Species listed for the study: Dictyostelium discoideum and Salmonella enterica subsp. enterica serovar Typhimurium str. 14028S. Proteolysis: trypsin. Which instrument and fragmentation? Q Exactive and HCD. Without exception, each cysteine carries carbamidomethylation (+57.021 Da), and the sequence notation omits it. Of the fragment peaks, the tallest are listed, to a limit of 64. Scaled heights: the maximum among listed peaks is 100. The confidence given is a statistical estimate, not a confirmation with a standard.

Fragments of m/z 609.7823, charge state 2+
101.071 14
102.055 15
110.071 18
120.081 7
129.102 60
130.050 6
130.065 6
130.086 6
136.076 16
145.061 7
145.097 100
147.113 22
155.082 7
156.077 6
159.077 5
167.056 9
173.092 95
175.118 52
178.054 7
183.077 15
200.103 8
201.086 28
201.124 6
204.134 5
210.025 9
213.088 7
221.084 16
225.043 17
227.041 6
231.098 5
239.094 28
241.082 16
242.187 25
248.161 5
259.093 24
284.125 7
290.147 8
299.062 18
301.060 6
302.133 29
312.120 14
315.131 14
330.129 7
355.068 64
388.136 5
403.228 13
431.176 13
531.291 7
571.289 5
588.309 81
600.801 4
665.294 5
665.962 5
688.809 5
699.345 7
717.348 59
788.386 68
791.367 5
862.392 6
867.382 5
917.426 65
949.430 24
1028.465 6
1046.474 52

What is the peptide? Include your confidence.
1) TAEEAEGQLDR - confident

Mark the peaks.
- immonium Q, 101.071
- immonium E, 102.055
- a2, 145.097
- b2-H2O, 155.082
- b2, 173.092
- y1, 175.118
- int. AE-H2O, 183.077
- int. AE, 201.086
- int. EE-CO, 231.098
- int. EE-H2O, 241.082
- int. EE, 259.093
- b3-H2O, 284.125
- y2, 290.147
- b3, 302.133
- int. AEE-H2O, 312.120
- int. EGQ, 315.131
- int. AEE, 330.129
- y3, 403.228
- b4, 431.176
- y4, 531.291
- y5-NH3, 571.289
- y5, 588.309
- y6-H2O, 699.345
- y6, 717.348
- y7, 788.386
- y8, 917.426
- y9-H2O, 1028.465
- y9, 1046.474

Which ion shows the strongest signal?
The ion a2 accounts for m/z 145.097: the first 2 residues (TA), charge 1+, minus CO.